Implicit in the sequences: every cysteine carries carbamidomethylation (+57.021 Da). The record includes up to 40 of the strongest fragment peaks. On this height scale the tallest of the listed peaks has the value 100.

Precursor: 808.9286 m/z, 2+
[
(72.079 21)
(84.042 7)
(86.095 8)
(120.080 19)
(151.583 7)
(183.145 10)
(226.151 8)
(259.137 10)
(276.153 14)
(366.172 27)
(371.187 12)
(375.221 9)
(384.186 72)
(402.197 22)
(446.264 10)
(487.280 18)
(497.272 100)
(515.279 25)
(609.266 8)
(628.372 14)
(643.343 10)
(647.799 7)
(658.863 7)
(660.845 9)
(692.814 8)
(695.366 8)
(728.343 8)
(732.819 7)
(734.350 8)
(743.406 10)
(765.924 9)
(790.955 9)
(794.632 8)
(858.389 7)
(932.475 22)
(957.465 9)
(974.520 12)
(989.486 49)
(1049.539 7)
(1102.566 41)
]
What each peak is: 276.153 y2 +EK | 375.221 y3 +V | 446.264 y4 +A | 932.475 y10 | 989.486 y11 +G | 1102.566 y12 +I | 658.863 y14 2+ +TI | 402.197 b4 | 515.279 b5 +I | 628.372 b6 +I | 384.186 b4-H2O | 497.272 b5-H2O | 72.079 imm. V | 86.095 imm. L/I
Best hit: [Carbamyl]-GVTTIIGGGDSVAAVEK, highly likely, 90%
PTMs: carbamylation on the N-terminus
Theoretical neutral mass: 1615.8417 Da
Precursor mass error: +0.6 ppm
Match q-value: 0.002
Neutral mass: 1615.843 Da
Stretches of unproven order: G1-T3, G8-A13, E16-K17

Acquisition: Source species: Morus alba. Sample details: material: suspension culture cells; extract: total protein, phenol extraction, tryptic digest. Digestion was done with trypsin. Spectra were acquired by CID fragmentation; the instrument was 6550 iFunnel Q-TOF LC/MS.